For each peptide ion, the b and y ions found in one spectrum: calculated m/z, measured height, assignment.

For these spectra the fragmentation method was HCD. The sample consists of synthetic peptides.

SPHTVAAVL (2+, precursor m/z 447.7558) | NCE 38
132.10	100	y1
185.09	4	b2
231.17	14	y2
261.64	3	b5 2+
297.16	2	b6 2+
322.15	19	b3
423.20	17	b4
522.27	12	b5
593.30	27	b6
664.34	29	b7

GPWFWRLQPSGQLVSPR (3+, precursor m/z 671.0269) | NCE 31
155.08	26	b2
175.12	29	y1
272.17	100	y2
341.16	21	b3
359.20	15	y3
458.27	22	y4
470.76	16	y9 2+
488.23	5	b4
536.28	5	b8 2+
571.36	17	y5
584.81	4	b9 2+
669.39	17	y12 2+
699.41	5	y6
756.44	23	y7
762.43	66	y13 2+
777.40	7	b13 2+
826.94	4	b14 2+
830.41	9	b6
835.96	78	y14 2+
843.47	16	y8
929.00	60	y15 2+
940.52	62	y9
943.49	7	b7
977.53	4	y16 2+
1071.55	18	b8

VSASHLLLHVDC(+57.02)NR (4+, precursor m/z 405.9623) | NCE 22
187.11	2	b2
225.10	1	y3 2+
332.15	1	y5 2+
400.68	2	y6 2+
426.22	5	y10 3+
449.19	1	y3
455.23	7	y11 3+
457.22	1	y7 2+
478.91	21	y12 3+
479.78	2	b9 2+
507.92	100	y13 3+
513.76	2	y8 2+
564.22	3	y4
570.30	4	y9 2+
638.83	2	y10 2+
663.29	3	y5
682.35	4	y11 2+
800.35	1	y6

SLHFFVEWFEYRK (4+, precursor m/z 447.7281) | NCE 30
147.11	13	y1
201.12	17	b2
233.64	6	y3 2+
298.16	3	y4 2+
303.21	11	y2
338.18	61	b3
371.70	35	y5 2+
464.74	33	y6 2+
466.28	58	y3
485.25	55	b4
529.26	32	y7 2+
578.79	15	y8 2+
595.32	82	y4
632.32	64	b5
725.86	4	y10 2+
731.39	13	b6
742.39	100	y5
928.47	27	y6

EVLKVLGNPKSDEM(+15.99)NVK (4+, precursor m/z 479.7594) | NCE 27
147.11	10	y1
229.12	3	b2
246.18	3	y2
254.13	2	y4 2+
318.65	1	y5 2+
355.17	13	y9 3+
360.22	8	y3
360.23	8	b10 3+
376.17	1	y6 2+
393.19	1	y10 3+
449.89	2	y12 3+
482.91	1	y13 3+
483.73	5	y8 2+
507.26	11	y4
519.60	3	b14 3+
525.61	31	y14 3+
532.26	96	y9 2+
563.31	39	y15 3+
569.37	1	b5
589.28	15	y10 2+
596.33	5	y16 3+
617.79	100	y11 2+
636.30	4	y5
640.86	1	b12 2+
674.33	28	y12 2+
723.87	29	y13 2+
751.33	3	y6
787.91	3	y14 2+
838.36	20	y7
966.46	1	y8
1063.51	3	y9

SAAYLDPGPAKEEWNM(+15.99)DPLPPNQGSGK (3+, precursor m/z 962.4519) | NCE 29
147.11	1	y1
159.08	8	b2
204.13	2	y2
230.11	26	b3
291.17	2	y3
392.70	12	y8 2+
393.18	18	b4
476.25	3	y5
497.77	3	y10 2+
506.26	8	b5
590.29	2	y6
621.29	10	b6
687.34	9	y7
758.36	1	b14 2+
775.36	1	b8
784.39	100	y8
815.38	1	b15 2+
888.90	2	b16 2+
897.48	4	y9
946.41	2	b17 2+
971.95	1	y17 2+
994.53	28	y10
994.94	1	b18 2+
1056.00	3	y19 2+
1084.51	4	y20 2+
1109.56	5	y11
1133.03	34	y21 2+
1190.55	7	y22 2+
1247.09	3	y23 2+
1256.59	2	y12
1328.62	2	y24 2+
1329.63	4	b13
1370.64	2	y13
1515.71	2	b14

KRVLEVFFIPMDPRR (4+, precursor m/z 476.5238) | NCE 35
175.12	31	y1
214.64	100	y3 2+
285.20	1	b2
313.70	5	b5 2+
331.22	1	y2
363.24	6	b6 2+
384.27	1	b3
386.20	76	y6 2+
428.27	26	y3
436.77	4	b7 2+
442.74	19	y7 2+
497.36	3	b4
510.31	3	b8 2+
516.28	26	y8 2+
540.30	1	y13 3+
543.30	3	y4
589.81	18	y9 2+
626.40	25	b5
639.34	4	y10 2+
674.34	2	y5
725.47	12	b6
771.39	15	y6
872.54	7	b7
1019.60	6	b8
1132.69	3	b9

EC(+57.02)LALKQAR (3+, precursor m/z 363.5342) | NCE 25
175.12	4	y1
187.61	1	y3 2+
246.16	7	y2
251.66	18	y4 2+
290.08	2	b2
308.20	30	y5 2+
343.72	100	y6 2+
358.19	1	b6 2+
374.21	31	y3
400.26	56	y7 2+
403.16	1	b3
474.20	1	b4
480.28	12	y8 2+
502.31	28	y4
587.29	1	b5
615.39	8	y5
686.43	5	y6
799.51	1	y7

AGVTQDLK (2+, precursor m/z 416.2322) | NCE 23
129.07	11	b2
147.11	8	y1
228.13	18	b3
260.20	5	y2
329.18	5	b4
352.20	22	y6 2+
375.22	5	y3
380.71	2	y7 2+
503.28	12	y4
604.33	100	y5
685.35	2	b7
703.40	22	y6
760.42	33	y7

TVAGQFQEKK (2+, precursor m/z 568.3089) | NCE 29
147.11	8	y1
201.12	52	b2
272.16	12	b3
275.21	10	y2
404.25	3	y3
432.73	8	y7 2+
468.25	59	y8 2+
517.79	13	y9 2+
532.31	4	y4
679.38	8	y5
861.41	4	b8
864.46	28	y7
935.49	100	y8